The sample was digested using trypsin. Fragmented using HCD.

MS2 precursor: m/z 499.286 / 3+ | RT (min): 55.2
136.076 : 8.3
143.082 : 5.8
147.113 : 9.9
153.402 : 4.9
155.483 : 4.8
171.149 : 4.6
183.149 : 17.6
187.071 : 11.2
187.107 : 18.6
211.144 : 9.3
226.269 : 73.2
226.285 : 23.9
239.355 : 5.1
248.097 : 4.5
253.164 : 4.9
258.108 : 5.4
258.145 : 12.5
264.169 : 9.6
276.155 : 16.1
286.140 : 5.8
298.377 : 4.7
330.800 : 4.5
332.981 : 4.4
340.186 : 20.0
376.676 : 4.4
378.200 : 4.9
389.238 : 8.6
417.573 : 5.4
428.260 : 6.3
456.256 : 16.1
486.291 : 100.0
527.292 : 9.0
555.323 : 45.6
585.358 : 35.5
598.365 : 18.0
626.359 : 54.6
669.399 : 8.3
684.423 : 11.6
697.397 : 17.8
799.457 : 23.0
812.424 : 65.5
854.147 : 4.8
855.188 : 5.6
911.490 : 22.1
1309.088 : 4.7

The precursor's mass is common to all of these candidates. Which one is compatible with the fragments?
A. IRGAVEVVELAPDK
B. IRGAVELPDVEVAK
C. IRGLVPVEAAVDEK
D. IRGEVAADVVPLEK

D (IRGEVAADVVPLEK). Matched b and y ions: 2 for A, 2 for B, 2 for C and 13 for D.

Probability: 99%
Peak labels:
  143.082 int AA
  147.113 y1+
  183.149 int PL-CO
  187.071 int GE
  211.144 int PL
  253.164 b2-NH3+
  258.108 int AAD
  258.145 y2-H2O+
  276.155 y2+
  286.140 int GEV
  340.186 int PLE
  389.238 y3+
  428.260 a4+
  456.256 b4+
  486.291 y4+
  555.323 b5+
  585.358 y5+
  598.365 a6+
  626.359 b6+
  669.399 a7+
  684.423 y6+
  697.397 b7+
  799.457 y7+
  812.424 b8+
  911.490 b9+